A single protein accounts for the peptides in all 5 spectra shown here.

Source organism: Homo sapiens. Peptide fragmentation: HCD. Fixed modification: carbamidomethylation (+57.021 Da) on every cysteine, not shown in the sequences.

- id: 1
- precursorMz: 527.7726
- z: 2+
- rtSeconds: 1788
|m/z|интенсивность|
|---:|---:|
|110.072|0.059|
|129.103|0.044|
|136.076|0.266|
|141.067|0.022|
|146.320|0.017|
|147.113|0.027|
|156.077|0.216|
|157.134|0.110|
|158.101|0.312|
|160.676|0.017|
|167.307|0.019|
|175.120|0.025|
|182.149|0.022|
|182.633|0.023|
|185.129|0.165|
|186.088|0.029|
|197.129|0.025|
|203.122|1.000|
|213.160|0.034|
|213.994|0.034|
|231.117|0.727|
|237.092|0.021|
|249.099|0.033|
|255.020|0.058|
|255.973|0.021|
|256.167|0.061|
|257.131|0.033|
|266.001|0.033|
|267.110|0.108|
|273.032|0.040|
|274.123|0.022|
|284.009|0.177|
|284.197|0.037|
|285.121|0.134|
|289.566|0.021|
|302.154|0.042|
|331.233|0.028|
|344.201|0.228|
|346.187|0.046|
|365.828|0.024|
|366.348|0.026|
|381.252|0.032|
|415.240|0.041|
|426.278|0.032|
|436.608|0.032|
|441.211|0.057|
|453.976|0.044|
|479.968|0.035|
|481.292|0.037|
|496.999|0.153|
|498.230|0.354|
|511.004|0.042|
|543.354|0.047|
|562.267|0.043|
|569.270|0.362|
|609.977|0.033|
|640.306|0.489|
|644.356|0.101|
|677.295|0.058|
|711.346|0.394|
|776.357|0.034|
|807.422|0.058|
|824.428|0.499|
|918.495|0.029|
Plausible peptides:
#1 MVLAAAGGVEH	99%
What each peak is: 203.122 -> a2; 231.117 -> b2; 824.428 -> y9; 640.306 -> y7; 711.346 -> y8; 569.270 -> y6; 498.230 -> y5; 344.201 -> b3; 156.077 -> y1; 185.129 -> int. LA; 285.121 -> y2; 157.134 -> int. LA-CO; 267.110 -> y2-H2O; 256.167 -> int. LAA; 110.072 -> immonium H; 441.211 -> y4; 415.240 -> b4; 284.197 -> int. VLA; 213.160 -> int. VL; 186.088 -> int. AGG

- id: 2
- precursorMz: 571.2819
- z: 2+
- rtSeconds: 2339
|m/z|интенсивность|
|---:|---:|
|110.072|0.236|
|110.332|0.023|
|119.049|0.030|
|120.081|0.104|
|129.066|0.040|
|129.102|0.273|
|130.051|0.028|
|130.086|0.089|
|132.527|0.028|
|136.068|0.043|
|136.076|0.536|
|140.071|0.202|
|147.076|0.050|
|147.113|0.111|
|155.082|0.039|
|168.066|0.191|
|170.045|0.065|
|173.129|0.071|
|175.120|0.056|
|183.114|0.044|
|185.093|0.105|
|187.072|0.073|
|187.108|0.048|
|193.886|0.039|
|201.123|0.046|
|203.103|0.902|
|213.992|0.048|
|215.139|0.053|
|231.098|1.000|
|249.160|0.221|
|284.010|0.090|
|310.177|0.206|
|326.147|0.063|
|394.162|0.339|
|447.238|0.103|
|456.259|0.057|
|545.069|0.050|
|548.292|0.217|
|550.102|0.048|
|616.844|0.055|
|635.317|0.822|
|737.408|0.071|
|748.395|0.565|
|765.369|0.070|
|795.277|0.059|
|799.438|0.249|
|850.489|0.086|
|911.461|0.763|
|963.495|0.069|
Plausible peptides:
#1 TEYLSTHYK	99%
What each peak is: 231.098 -> b2; 203.103 -> a2; 635.317 -> y5; 911.461 -> y7; 748.395 -> y6; 136.076 -> immonium Y; 394.162 -> b3; 129.102 -> y1-H2O; 110.072 -> immonium H; 310.177 -> y2; 147.113 -> y1; 447.238 -> y3; 130.086 -> y1-NH3; 173.129 -> int. LS-CO; 326.147 -> int. STH; 201.123 -> int. LS; 183.114 -> int. LS-H2O

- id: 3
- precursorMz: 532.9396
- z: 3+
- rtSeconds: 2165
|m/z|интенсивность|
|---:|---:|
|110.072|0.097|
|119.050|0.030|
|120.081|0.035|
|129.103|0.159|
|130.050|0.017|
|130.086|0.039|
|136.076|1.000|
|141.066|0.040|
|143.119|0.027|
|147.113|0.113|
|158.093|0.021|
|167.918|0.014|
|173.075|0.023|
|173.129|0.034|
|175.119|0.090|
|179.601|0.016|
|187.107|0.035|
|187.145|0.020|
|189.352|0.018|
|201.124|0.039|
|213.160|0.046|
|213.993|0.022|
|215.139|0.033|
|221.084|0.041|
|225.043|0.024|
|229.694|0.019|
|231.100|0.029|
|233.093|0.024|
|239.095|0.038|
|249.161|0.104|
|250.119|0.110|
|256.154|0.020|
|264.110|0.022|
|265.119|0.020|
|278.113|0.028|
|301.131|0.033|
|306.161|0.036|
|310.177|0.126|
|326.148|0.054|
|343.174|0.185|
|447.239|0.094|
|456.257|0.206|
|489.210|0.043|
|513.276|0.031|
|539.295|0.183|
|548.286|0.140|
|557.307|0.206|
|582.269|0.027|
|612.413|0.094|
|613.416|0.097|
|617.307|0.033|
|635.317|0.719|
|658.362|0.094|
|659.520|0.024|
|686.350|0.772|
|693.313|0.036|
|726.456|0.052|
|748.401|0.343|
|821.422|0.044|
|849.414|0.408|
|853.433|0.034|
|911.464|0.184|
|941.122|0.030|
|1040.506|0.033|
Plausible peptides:
#1 RADLTEYLSTHYK	99%
What each peak is: 136.076 -> immonium Y; 686.350 -> b6; 635.317 -> y5; 849.414 -> b7; 748.401 -> y6; 456.257 -> b4; 557.307 -> b5; 343.174 -> b3; 911.464 -> y7; 539.295 -> b5-H2O; 129.103 -> y1-H2O; 548.286 -> y4; 310.177 -> y2; 147.113 -> y1; 110.072 -> immonium H; 447.239 -> y3; 326.148 -> b3-NH3; 821.422 -> a7; 489.210 -> int. STHY; 130.086 -> y1-NH3; 201.124 -> int. LS; 173.129 -> int. LS-CO; 1040.506 -> y8; 301.131 -> int. HY; 617.307 -> y5-H2O; 215.139 -> int. LT; 231.100 -> int. TE; 187.145 -> int. LT-CO

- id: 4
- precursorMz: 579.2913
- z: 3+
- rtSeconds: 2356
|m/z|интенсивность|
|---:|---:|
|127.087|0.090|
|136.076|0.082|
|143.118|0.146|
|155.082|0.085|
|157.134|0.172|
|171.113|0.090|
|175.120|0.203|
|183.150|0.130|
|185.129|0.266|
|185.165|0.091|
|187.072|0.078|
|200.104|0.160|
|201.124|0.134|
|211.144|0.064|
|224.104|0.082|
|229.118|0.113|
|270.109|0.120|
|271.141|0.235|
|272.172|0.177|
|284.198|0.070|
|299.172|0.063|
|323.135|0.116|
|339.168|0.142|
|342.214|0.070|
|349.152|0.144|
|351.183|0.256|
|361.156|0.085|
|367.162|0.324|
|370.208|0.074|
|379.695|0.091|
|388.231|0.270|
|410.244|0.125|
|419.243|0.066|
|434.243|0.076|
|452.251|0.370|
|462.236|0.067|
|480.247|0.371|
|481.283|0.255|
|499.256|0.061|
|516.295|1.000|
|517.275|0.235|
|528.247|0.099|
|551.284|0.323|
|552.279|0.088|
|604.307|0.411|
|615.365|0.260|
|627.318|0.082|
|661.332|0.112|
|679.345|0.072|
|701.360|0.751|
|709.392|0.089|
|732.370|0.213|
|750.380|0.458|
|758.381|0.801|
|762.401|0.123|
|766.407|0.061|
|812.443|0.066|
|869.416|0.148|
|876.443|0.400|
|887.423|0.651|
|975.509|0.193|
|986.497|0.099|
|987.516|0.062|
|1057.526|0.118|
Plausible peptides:
#1 (-17.03)-QGTPLAQAVEGPSENVR	99%
What each peak is: 758.381 -> y7; 701.360 -> y6; 887.423 -> y8; 750.380 -> b8; 604.307 -> y5; 480.247 -> b5; 452.251 -> a5; 367.162 -> b4; 551.284 -> b6; 388.231 -> y3; 185.129 -> int. LA; 351.183 -> y6 2+; 517.275 -> y4; 271.141 -> int. AQA; 732.370 -> b8-H2O; 175.120 -> y1; 157.134 -> int. LA-CO; 200.104 -> int. AQ; 869.416 -> y8-H2O; 143.118 -> int. AV-CO; 349.152 -> b4-H2O; 339.168 -> a4; 201.124 -> int. VE-CO; 183.150 -> int. PL-CO; 410.244 -> int. PLAQ; 270.109 -> b3; 1057.526 -> y10; 229.118 -> int. VE; 661.332 -> b7-H2O; 986.497 -> y9; 379.695 -> y7 2+; 127.087 -> int. GP-CO; 171.113 -> int. AV; 155.082 -> int. GP; 187.072 -> int. EG; 370.208 -> int. AQAV; 679.345 -> b7; 462.236 -> b5-H2O; 211.144 -> int. PL; 299.172 -> int. QAV

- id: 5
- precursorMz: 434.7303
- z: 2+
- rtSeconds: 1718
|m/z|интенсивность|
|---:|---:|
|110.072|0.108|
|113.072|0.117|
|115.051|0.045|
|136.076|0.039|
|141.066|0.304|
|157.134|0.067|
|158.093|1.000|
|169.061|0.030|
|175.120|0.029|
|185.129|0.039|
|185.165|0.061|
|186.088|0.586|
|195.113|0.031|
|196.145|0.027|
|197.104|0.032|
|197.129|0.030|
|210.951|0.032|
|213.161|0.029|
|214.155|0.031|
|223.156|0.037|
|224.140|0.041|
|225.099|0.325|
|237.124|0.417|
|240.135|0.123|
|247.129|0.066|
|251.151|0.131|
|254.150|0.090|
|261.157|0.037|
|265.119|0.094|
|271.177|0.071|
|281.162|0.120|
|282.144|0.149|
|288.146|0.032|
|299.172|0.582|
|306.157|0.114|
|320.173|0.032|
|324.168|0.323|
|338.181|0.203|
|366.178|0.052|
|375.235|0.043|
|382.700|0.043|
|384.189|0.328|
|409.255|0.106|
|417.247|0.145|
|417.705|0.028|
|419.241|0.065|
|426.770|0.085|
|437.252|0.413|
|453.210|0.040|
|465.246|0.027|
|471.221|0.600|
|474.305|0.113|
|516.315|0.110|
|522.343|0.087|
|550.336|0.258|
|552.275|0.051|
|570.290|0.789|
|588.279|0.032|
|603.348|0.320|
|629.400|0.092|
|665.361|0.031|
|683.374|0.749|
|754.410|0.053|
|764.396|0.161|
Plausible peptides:
#1 NALVSHLD	99%
What each peak is: 158.093 -> a2; 570.290 -> y5; 683.374 -> y6; 471.221 -> y4; 186.088 -> b2; 299.172 -> b3; 437.252 -> int. LVSH; 384.189 -> y3; 225.099 -> int. SH; 324.168 -> int. VSH; 338.181 -> int. SHL; 282.144 -> b3-NH3; 251.151 -> int. HL; 281.162 -> b3-H2O; 306.157 -> int. VSH-H2O; 110.072 -> immonium H; 271.177 -> a3; 157.134 -> int. AL-CO; 247.129 -> y2; 185.165 -> int. LV-CO; 754.410 -> y7; 366.178 -> y3-H2O; 552.275 -> y5-H2O; 453.210 -> y4-H2O; 185.129 -> int. AL; 223.156 -> int. HL-CO; 197.104 -> int. SH-CO; 320.173 -> int. SHL-H2O; 665.361 -> y6-H2O; 169.061 -> b2-NH3; 213.161 -> int. LV

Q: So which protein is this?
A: Cytochrome b-c1 complex subunit 1, mitochondrial (UQCRC1, P31930).

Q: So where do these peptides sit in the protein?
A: QGTPLAQAVEGPSENVR (193-209), RADLTEYLSTHYK (213-225), TEYLSTHYK (217-225), MVLAAAGGVEH (229-239), NALVSHLD (397-404).

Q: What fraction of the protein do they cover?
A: 49 of its 480 residues (10%).